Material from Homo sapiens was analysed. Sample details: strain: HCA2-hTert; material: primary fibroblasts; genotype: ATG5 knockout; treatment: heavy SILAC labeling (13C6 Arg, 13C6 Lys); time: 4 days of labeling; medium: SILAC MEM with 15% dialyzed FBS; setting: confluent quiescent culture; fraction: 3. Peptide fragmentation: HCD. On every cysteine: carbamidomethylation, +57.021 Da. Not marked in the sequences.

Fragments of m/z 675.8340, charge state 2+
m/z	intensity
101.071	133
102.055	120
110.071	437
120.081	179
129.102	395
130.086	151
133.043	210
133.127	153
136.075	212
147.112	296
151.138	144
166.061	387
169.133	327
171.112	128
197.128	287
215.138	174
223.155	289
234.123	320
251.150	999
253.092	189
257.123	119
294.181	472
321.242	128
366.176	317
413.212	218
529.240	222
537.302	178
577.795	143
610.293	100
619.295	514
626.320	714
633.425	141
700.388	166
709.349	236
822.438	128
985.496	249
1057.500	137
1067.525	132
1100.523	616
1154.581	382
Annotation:
Imm-H	110.071
Imm-F	120.081
y1-H2O	129.102
y1-NH3	130.086
Imm-Y	136.075
y1	147.112
internal IG	171.112
a2	223.155
b2	251.150
internal HD	253.092
y2	294.181
b3	366.176
b4	529.240
y4	537.302
y10-H2O++	610.293
y10++	619.295
y6	709.349
y7	822.438
y8	985.496
b9	1057.500
y9	1100.523
First choice: LHDYIGDKDFK
ID confidence: fairly confident
Theoretical neutral mass: 1349.6616 Da
Explained intensity: 59%
Cleavages seen: 8 of 10